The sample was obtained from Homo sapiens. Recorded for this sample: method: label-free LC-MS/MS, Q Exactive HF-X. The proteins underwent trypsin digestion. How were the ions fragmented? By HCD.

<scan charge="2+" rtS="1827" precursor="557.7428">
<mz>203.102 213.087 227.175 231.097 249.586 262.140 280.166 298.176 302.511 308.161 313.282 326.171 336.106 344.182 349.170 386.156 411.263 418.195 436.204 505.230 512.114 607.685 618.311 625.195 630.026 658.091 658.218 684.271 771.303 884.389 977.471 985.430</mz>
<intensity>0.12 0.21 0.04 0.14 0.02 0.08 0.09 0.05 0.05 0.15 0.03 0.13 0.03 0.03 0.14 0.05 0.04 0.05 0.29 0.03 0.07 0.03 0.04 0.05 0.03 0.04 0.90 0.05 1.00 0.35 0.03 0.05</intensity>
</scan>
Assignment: ETILC(+119.00)SSDK
Conf.: 90%
Close rivals: n/a
Modified residues: cysteinylation on C5
Chemical formula: C43H75N11O19S2
Error: +2.5 ppm
Explained intensity: 83%
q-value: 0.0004
Protein match: Calsyntenin-1 (CLSTN1, O94985)
Residues: 402-410
Taxon: Homo sapiens
Measured neutral mass: 1113.471 Da
Order not shown by the fragments: D8-K9
Fragment annotation: 203.102 (a2) | 213.087 (b2-H2O) | 227.175 (internal IL) | 231.097 (b2) | 262.140 (y2) | 326.171 (b3-H2O) | 336.106 (internal LC(+119.00)) | 344.182 (b3) | 349.170 (y3) | 386.156 (y6++) | 418.195 (y4-H2O) | 436.204 (y4) | 512.114 (internal C(+119.00)SSD) | 658.218 (y5) | 771.303 (y6) | 884.389 (y7) | 985.430 (y8)